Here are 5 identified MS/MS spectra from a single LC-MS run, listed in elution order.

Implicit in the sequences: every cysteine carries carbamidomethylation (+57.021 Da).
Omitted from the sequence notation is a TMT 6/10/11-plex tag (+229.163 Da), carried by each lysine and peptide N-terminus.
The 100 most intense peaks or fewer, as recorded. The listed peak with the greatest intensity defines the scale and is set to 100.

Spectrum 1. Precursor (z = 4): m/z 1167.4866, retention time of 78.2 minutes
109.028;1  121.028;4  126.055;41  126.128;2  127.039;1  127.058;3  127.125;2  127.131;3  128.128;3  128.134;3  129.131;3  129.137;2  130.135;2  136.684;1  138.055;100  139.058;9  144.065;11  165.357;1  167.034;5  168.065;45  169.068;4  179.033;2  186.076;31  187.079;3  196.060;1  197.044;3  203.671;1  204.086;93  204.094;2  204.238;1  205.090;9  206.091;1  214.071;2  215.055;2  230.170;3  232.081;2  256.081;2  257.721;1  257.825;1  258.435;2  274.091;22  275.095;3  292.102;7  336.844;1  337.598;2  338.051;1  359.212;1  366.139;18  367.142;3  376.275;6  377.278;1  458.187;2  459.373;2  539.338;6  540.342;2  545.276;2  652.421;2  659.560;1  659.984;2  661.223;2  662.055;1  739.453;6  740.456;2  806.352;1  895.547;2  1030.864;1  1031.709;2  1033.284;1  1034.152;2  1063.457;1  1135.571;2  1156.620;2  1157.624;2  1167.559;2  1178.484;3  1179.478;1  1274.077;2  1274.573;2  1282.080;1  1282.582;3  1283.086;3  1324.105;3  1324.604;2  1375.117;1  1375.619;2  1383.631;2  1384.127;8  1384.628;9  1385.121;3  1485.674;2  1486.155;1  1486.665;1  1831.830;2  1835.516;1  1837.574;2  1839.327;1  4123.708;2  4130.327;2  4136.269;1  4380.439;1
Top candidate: EGETCGAEDNDTCGVSLYK with an N-glycan of about 2102 Da, composition not settled, taking the precursor as the M+2 isotope peak (confidence 90%)
What each peak is:
reporter: 126.128
reporter: 127.125
reporter: 127.131
reporter: 128.128
reporter: 128.134
reporter: 129.131
reporter: 129.137
reporter: 130.135
HexNAc fragment oxonium: 138.055
HexNAc fragment oxonium isotope: 139.058
HexNAc fragment oxonium: 144.065
HexNAc-2H2O oxonium: 168.065
HexNAc-2H2O oxonium isotope: 169.068
HexNAc-H2O oxonium: 186.076
HexNAc-H2O oxonium isotope: 187.079
HexNAc oxonium: 204.086
HexNAc oxonium isotope: 205.090
HexNAc oxonium 2nd isotope: 206.091
tag ion: 230.170
b1: 359.212
HexHexNAc oxonium: 366.139
HexHexNAc oxonium isotope: 367.142
y1: 376.275
y1 isotope: 377.278
y2: 539.338
y2 isotope: 540.342
b3: 545.276
y3: 652.421
y4: 739.453
y4 isotope: 740.456
b5: 806.352
y6: 895.547
b8: 1063.457
y8: 1156.620
y8 isotope: 1157.624
b9: 1178.484
b9 isotope: 1179.478
Y0 2+: 1282.080
Y0 2+ isotope: 1282.582
Y0 2+ 2nd isotope: 1283.086
Y1 2+: 1383.631
Y1 2+ isotope: 1384.127
Y1 2+ 2nd isotope: 1384.628
Y1 2+ 3rd isotope: 1385.121

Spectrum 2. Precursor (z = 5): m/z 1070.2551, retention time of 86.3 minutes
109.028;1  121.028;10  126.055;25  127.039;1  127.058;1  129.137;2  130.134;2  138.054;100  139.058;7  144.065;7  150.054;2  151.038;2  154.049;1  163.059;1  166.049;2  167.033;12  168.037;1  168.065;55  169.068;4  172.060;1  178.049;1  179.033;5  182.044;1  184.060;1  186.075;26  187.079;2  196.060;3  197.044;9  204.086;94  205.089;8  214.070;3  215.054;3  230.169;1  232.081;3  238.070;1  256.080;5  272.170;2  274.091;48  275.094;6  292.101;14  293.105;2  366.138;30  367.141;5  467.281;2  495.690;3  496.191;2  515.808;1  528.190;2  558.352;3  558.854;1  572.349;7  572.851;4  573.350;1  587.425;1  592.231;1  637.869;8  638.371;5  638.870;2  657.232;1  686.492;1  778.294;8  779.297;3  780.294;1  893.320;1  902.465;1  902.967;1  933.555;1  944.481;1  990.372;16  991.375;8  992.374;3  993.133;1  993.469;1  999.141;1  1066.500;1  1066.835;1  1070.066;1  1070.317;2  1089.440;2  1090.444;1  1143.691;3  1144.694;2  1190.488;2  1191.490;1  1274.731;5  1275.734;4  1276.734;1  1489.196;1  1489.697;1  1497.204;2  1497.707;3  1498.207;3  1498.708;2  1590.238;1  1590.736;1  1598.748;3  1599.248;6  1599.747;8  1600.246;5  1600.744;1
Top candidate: KVSCPIMPCSNATVPDGECCPR, glycosylated (about 2353 Da of glycan, composition uncertain), taking the precursor as the M+1 isotope peak (confidence 90%)
What each peak is:
reporter: 129.137
reporter: 130.134
HexNAc fragment oxonium: 138.054
HexNAc fragment oxonium isotope: 139.058
HexNAc fragment oxonium: 144.065
HexNAc-2H2O oxonium: 168.065
HexNAc-2H2O oxonium isotope: 169.068
HexNAc-H2O oxonium: 186.075
HexNAc-H2O oxonium isotope: 187.079
HexNAc oxonium: 204.086
HexNAc oxonium isotope: 205.089
tag ion: 230.169
y2: 272.170
HexHexNAc oxonium: 366.138
HexHexNAc oxonium isotope: 367.141
b4 2+: 467.281
y8 2+: 495.690
y8 2+ isotope: 496.191
Hex2HexNAc oxonium: 528.190
b6 2+: 572.349
b6 2+ isotope: 572.851
b6 2+ 2nd isotope: 573.350
b1: 587.425
y4: 592.231
b7 2+: 637.869
b7 2+ isotope: 638.371
b7 2+ 2nd isotope: 638.870
y6: 778.294
y6 isotope: 779.297
y6 2nd isotope: 780.294
y7: 893.320
b12 2+: 902.465
b12 2+ isotope: 902.967
b4: 933.555
y8: 990.372
y8 isotope: 991.375
y8 2nd isotope: 992.374
y9: 1089.440
y9 isotope: 1090.444
b6: 1143.691
b6 isotope: 1144.694
y10: 1190.488
y10 isotope: 1191.490
b7: 1274.731
b7 isotope: 1275.734
b7 2nd isotope: 1276.734
Y0 2+: 1497.204
Y0 2+ isotope: 1497.707
Y0 2+ 2nd isotope: 1498.207
Y0 2+ 3rd isotope: 1498.708
Y1 2+: 1598.748
Y1 2+ isotope: 1599.248
Y1 2+ 2nd isotope: 1599.747
Y1 2+ 3rd isotope: 1600.246

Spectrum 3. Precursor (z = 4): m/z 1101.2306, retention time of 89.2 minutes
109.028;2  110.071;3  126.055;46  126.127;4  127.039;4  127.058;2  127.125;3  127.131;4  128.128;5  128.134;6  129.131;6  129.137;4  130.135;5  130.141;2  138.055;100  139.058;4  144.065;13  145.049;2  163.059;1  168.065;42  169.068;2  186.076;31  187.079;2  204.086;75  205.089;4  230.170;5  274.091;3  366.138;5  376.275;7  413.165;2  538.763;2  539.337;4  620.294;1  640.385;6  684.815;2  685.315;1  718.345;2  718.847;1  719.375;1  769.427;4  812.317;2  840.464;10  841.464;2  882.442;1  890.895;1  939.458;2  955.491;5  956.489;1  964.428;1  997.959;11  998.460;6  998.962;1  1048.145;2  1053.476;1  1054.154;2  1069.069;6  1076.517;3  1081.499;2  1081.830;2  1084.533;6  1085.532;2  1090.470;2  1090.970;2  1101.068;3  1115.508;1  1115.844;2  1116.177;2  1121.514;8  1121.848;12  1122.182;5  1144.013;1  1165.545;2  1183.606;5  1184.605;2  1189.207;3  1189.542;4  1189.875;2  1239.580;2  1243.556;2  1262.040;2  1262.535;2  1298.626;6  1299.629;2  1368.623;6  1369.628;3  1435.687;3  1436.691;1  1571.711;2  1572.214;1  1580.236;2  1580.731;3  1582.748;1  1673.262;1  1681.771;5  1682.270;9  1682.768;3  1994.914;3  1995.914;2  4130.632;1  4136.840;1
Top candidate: NATYGHYEPGEEFHDVEDAETYK plus an N-glycan near 1241 Da; its composition is open, taking the precursor as the M+1 isotope peak (confidence 90%)
What each peak is:
imm(H): 110.071
reporter: 126.127
reporter: 127.125
reporter: 127.131
reporter: 128.128
reporter: 128.134
reporter: 129.131
reporter: 129.137
reporter: 130.135
reporter: 130.141
HexNAc fragment oxonium: 138.055
HexNAc fragment oxonium isotope: 139.058
HexNAc fragment oxonium: 144.065
HexNAc-2H2O oxonium: 168.065
HexNAc-2H2O oxonium isotope: 169.068
HexNAc-H2O oxonium: 186.076
HexNAc-H2O oxonium isotope: 187.079
HexNAc oxonium: 204.086
HexNAc oxonium isotope: 205.089
tag ion: 230.170
HexHexNAc oxonium: 366.138
y1: 376.275
internal EPGE: 413.165
y2: 539.337
y3: 640.385
y10 2+: 718.345
y10 2+ isotope: 718.847
y4: 769.427
y5: 840.464
y5 isotope: 841.464
y6: 955.491
y6 isotope: 956.489
y15 2+: 997.959
y15 2+ isotope: 998.460
y15 2+ 2nd isotope: 998.962
y16-H2O 2+: 1053.476
y7: 1084.533
y7 isotope: 1085.532
Y1 3+: 1121.514
Y1 3+ isotope: 1121.848
Y1 3+ 2nd isotope: 1122.182
y17 2+: 1144.013
b8: 1165.545
y8: 1183.606
y8 isotope: 1184.605
Y2 3+: 1189.207
Y2 3+ isotope: 1189.542
Y2 3+ 2nd isotope: 1189.875
y9: 1298.626
y9 isotope: 1299.629
y10: 1435.687
y10 isotope: 1436.691
Y0 2+: 1580.236
Y0 2+ isotope: 1580.731
y11: 1582.748
Y1 2+: 1681.771
Y1 2+ isotope: 1682.270
Y1 2+ 2nd isotope: 1682.768
y15: 1994.914
y15 isotope: 1995.914

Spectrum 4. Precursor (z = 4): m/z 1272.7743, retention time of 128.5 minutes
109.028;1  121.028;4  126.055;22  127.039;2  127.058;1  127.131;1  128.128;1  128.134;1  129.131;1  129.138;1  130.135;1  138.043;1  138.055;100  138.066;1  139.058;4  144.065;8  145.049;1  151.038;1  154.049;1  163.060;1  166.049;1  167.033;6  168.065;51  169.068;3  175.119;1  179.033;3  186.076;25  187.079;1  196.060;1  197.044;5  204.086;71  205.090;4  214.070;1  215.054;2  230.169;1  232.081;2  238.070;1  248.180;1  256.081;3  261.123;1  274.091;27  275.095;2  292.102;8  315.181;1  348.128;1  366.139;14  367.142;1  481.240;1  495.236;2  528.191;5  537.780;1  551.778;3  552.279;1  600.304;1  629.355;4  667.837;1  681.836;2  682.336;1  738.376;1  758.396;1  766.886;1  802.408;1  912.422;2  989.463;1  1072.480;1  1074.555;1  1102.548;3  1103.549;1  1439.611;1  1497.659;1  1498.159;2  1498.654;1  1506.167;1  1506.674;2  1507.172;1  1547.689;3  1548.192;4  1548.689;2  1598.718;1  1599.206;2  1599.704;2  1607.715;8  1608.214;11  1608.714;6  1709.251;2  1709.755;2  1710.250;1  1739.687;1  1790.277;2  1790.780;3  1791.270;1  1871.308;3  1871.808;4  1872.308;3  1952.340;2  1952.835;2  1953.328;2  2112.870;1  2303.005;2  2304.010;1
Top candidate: GRADECALPYLGATCYCDLFCN[+2075.7299]R as its M+1 isotope (confidence 90%)
Monoisotopic mass: 5086.0695 Da
What each peak is:
reporter: 127.131
reporter: 128.128
reporter: 128.134
reporter: 129.131
reporter: 129.138
reporter: 130.135
HexNAc fragment oxonium: 138.055
HexNAc fragment oxonium isotope: 139.058
HexNAc fragment oxonium: 144.065
HexNAc-2H2O oxonium: 168.065
HexNAc-2H2O oxonium isotope: 169.068
y1: 175.119
HexNAc-H2O oxonium: 186.076
HexNAc-H2O oxonium isotope: 187.079
HexNAc oxonium: 204.086
HexNAc oxonium isotope: 205.090
tag ion: 230.169
internal PY: 261.123
NeuAc-H2O oxonium: 274.091
NeuAc-H2O oxonium isotope: 275.095
NeuAc oxonium: 292.102
b4 2+: 315.181
HexHexNAc oxonium: 366.139
HexHexNAc oxonium isotope: 367.142
b7 2+: 495.236
Hex2HexNAc oxonium: 528.191
b8 2+: 551.778
b8 2+ isotope: 552.279
b9 2+: 600.304
b4: 629.355
b10 2+: 681.836
b10 2+ isotope: 682.336
b11 2+: 738.376
a8: 1074.555
b8: 1102.548
b8 isotope: 1103.549
Y0 2+: 1506.167
Y0 2+ isotope: 1506.674
Y0 2+ 2nd isotope: 1507.172
Y1 2+: 1607.715
Y1 2+ isotope: 1608.214
Y1 2+ 2nd isotope: 1608.714
Y2 2+: 1709.251
Y2 2+ isotope: 1709.755
Y2 2+ 2nd isotope: 1710.250
Y3 2+: 1790.277
Y3 2+ isotope: 1790.780
Y3 2+ 2nd isotope: 1791.270
Y4 2+: 1871.308
Y4 2+ isotope: 1871.808
Y4 2+ 2nd isotope: 1872.308
Y5 2+: 1952.340
Y5 2+ isotope: 1952.835
Y5 2+ 2nd isotope: 1953.328
b18: 2303.005
b18 isotope: 2304.010

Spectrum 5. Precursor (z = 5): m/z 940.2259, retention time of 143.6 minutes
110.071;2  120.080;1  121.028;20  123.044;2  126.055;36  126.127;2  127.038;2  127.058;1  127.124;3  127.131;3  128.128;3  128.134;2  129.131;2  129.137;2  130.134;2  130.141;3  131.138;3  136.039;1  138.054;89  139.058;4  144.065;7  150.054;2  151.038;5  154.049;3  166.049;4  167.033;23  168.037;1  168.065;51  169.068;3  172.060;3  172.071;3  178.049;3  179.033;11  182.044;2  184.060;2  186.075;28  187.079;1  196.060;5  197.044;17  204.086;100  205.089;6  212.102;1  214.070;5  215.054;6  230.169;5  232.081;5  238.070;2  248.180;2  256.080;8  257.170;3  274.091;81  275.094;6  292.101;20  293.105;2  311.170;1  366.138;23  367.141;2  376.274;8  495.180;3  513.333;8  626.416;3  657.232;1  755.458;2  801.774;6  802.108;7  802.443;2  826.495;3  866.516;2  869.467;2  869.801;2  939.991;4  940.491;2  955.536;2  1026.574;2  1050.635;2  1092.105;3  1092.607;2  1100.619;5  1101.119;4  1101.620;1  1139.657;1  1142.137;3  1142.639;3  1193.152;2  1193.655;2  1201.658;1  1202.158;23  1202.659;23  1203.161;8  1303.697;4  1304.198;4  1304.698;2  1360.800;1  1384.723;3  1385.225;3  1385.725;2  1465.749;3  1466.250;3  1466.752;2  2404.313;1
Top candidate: GLGFN[+2495.8679]LTELAEAEIHK as its M+1 isotope (confidence 90%)
Monoisotopic mass: 4695.0984 Da
What each peak is:
imm(H): 110.071
imm(F): 120.080
reporter: 126.127
reporter: 127.124
reporter: 127.131
reporter: 128.128
reporter: 128.134
reporter: 129.131
reporter: 129.137
reporter: 130.134
reporter: 130.141
reporter: 131.138
HexNAc fragment oxonium: 138.054
HexNAc fragment oxonium isotope: 139.058
HexNAc fragment oxonium: 144.065
HexNAc-2H2O oxonium: 168.065
HexNAc-2H2O oxonium isotope: 169.068
HexNAc-H2O oxonium: 186.075
HexNAc-H2O oxonium isotope: 187.079
HexNAc oxonium: 204.086
HexNAc oxonium isotope: 205.089
tag ion: 230.169
y2 2+: 257.170
NeuAc-H2O oxonium: 274.091
NeuAc-H2O oxonium isotope: 275.094
NeuAc oxonium: 292.101
NeuAc oxonium isotope: 293.105
HexHexNAc oxonium: 366.138
HexHexNAc oxonium isotope: 367.141
y1: 376.274
y2: 513.333
y3: 626.416
HexHexNAcNeuAc oxonium: 657.232
y4: 755.458
Y1 3+: 801.774
Y1 3+ isotope: 802.108
Y1 3+ 2nd isotope: 802.443
y5: 826.495
Y2 3+: 869.467
Y2 3+ isotope: 869.801
y6: 955.536
y7: 1026.574
Y0 2+: 1100.619
Y0 2+ isotope: 1101.119
Y0 2+ 2nd isotope: 1101.620
y8: 1139.657
Y1 2+: 1202.158
Y1 2+ isotope: 1202.659
Y1 2+ 2nd isotope: 1203.161
Y2 2+: 1303.697
Y2 2+ isotope: 1304.198
Y2 2+ 2nd isotope: 1304.698
Y3 2+: 1384.723
Y3 2+ isotope: 1385.225
Y3 2+ 2nd isotope: 1385.725
Y4 2+: 1465.749
Y4 2+ isotope: 1466.250
Y4 2+ 2nd isotope: 1466.752

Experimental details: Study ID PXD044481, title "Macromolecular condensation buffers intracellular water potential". Species sampled: Mus musculus. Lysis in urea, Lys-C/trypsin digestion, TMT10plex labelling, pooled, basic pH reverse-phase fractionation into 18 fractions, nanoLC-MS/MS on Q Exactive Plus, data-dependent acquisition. Protein cleavage by trypsin. Fragmentation = HCD.